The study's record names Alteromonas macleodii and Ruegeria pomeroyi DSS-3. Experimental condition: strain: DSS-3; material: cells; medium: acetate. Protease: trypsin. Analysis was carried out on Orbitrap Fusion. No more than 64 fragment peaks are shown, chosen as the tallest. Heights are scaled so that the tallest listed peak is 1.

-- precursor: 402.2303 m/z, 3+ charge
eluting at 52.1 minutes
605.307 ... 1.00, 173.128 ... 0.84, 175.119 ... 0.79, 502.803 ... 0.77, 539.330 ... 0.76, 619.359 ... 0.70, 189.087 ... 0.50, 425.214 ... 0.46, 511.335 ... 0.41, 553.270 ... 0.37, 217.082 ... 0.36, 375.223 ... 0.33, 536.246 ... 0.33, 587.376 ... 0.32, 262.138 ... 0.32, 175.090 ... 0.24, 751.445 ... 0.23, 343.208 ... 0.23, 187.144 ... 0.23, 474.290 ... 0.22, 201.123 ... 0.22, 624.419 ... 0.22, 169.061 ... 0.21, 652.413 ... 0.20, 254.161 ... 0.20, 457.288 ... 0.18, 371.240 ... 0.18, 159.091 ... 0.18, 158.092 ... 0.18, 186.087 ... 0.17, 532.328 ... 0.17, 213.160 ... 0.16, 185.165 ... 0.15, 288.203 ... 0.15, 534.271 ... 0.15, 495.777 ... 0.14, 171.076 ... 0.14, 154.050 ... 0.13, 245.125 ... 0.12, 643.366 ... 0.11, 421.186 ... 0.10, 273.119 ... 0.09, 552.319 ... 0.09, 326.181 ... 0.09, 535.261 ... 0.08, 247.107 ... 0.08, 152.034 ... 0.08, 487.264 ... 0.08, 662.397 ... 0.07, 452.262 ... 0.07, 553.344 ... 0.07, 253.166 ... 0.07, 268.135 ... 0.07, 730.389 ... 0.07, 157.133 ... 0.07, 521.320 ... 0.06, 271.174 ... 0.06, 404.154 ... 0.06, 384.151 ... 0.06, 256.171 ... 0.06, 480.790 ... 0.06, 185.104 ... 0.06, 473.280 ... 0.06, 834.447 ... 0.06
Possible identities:
  TLRPAIQYSR - 0.99
Error: -2.8 ppm; Explained intensity: 33%; Cleavages seen: 7 of 9; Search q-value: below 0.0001; From protein: Sporulation related protein (SPO2925, Q5LPC3); Measured neutral mass: 1203.669 Da; Stretches of unproven order: P4-A5, Y8-S9
Assigned peaks:
605.307 ... 1.00 ?, 173.128 ... 0.84 ?, 175.119 ... 0.79 y1, 502.803 ... 0.77 ?, 539.330 ... 0.76 b5, 619.359 ... 0.70 ?, 189.087 ... 0.50 ?, 425.214 ... 0.46 y3, 511.335 ... 0.41 a5, 553.270 ... 0.37 y4, 217.082 ... 0.36 ?, 375.223 ... 0.33 ?, 536.246 ... 0.33 y4-NH3, 587.376 ... 0.32 ?, 262.138 ... 0.32 ?, 175.090 ... 0.24 ?, 751.445 ... 0.23 ?, 343.208 ... 0.23 ?, 187.144 ... 0.23 a2, 474.290 ... 0.22 ?, 201.123 ... 0.22 ?, 624.419 ... 0.22 a6, 169.061 ... 0.21 ?, 652.413 ... 0.20 b6, 254.161 ... 0.20 ?, 457.288 ... 0.18 ?, 371.240 ... 0.18 b3, 159.091 ... 0.18 ?, 158.092 ... 0.18 y1-NH3, 186.087 ... 0.17 ?, 532.328 ... 0.17 ?, 213.160 ... 0.16 ?, 185.165 ... 0.15 ?, 288.203 ... 0.15 ?, 534.271 ... 0.15 ?, 495.777 ... 0.14 y8++, 171.076 ... 0.14 ?, 154.050 ... 0.13 ?, 245.125 ... 0.12 y2-NH3, 643.366 ... 0.11 ?, 421.186 ... 0.10 ?, 273.119 ... 0.09 ?, 552.319 ... 0.09 y9++, 326.181 ... 0.09 ?, 535.261 ... 0.08 y4-H2O, 247.107 ... 0.08 ?, 152.034 ... 0.08 ?, 487.264 ... 0.08 y8-NH3++, 662.397 ... 0.07 ?, 452.262 ... 0.07 ?, 553.344 ... 0.07 ?, 253.166 ... 0.07 ?, 268.135 ... 0.07 y4-H2O++, 730.389 ... 0.07 ?, 157.133 ... 0.07 ?, 521.320 ... 0.06 b5-H2O, 271.174 ... 0.06 ?, 404.154 ... 0.06 ?, 384.151 ... 0.06 ?, 256.171 ... 0.06 ?, 480.790 ... 0.06 ?, 185.104 ... 0.06 ?, 473.280 ... 0.06 ?, 834.447 ... 0.06 y7